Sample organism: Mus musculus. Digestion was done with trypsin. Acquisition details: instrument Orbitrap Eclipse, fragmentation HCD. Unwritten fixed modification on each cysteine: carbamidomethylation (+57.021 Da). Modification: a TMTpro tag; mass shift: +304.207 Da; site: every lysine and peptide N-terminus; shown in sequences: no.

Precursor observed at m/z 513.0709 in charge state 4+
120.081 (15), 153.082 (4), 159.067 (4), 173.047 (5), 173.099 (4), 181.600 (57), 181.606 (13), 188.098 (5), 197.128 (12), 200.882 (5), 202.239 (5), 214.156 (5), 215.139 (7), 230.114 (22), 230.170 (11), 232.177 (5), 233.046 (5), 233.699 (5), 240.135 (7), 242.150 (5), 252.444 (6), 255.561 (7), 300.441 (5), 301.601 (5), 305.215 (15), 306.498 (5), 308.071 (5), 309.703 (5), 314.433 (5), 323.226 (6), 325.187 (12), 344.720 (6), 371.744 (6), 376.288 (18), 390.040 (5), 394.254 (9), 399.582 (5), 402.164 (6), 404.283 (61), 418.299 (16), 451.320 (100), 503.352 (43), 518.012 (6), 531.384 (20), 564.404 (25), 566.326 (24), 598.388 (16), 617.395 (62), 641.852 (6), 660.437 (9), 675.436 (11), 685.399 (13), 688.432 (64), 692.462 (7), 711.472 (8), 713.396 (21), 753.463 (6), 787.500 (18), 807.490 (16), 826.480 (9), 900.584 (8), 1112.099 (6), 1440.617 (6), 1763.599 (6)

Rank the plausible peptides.
VVNAVLTQIDQIK
Est. probability: 0.99

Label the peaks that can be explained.
451.320,y1
564.404,y2
692.462,y3
807.490,y4
404.283,b1
503.352,b2
617.395,b3
688.432,b4
787.500,b5
900.584,b6
675.436,y3-17
376.288,a1
660.437,a4
197.128,LT-18 internal
214.156,QI-28 internal
215.139,LT internal
230.114,TQ internal
242.150,QI internal
305.215,intact tag

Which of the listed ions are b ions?
b1, b2, b3, b4, b5 and b6.

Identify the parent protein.
Pachytene checkpoint protein 2 homolog (Trip13, Q3UA06), residues 276 to 288.

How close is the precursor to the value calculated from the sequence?
m/z (calc) = 513.0695; error = +2.6 ppm.

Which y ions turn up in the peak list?
y1, y2, y3 and y4.